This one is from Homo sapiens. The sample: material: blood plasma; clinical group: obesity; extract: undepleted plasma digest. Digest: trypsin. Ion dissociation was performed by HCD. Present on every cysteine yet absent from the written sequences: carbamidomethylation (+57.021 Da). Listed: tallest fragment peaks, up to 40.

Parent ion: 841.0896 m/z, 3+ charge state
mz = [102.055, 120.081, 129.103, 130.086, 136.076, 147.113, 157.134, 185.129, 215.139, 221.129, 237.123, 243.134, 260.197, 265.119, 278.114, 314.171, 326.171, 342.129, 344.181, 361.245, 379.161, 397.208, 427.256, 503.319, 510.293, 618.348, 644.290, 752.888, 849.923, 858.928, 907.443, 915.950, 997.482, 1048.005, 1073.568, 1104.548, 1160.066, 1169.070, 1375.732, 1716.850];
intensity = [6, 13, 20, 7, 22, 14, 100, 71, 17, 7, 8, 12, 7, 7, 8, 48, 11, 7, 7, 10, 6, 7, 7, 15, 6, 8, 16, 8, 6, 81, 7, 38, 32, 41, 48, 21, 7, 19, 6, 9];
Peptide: AIQ(+0.98)LTYNPDESSKPNMIDAATLK (confidence 99%)
Modifications: deamidation on Q3 | Formula: C109H177N27O39S | Error: +2.1 ppm | Protein match: Fibrinogen gamma chain (FGG, P02679)
Peaks accounted for: y1 147.113, y2 260.197, y3 361.245, y5 503.319, y6 618.348, y10 1073.568, y13 1375.732, y14^2 752.888, y16 1716.850, y16^2 858.928, y17^2 915.950, y18^2 997.482, y19^2 1048.005, y20^2 1104.548, y21^2 1169.070, b2 185.129, b3 314.171, b4 427.256, y1-18 129.103, y1-17 130.086, y16-18^2 849.923, y17-17^2 907.443, y21-18^2 1160.066, b5-18 510.293, a2 157.134, LT internal 215.139, TY-28 internal 237.123, IQ(+0.98) internal 243.134, TY internal 265.119, YN internal 278.114, Q(+0.98)LT-18 internal 326.171, PDE internal 342.129, Q(+0.98)LT internal 344.181, TYN internal 379.161, PDESSK internal 644.290, E immonium 102.055, Y immonium 136.076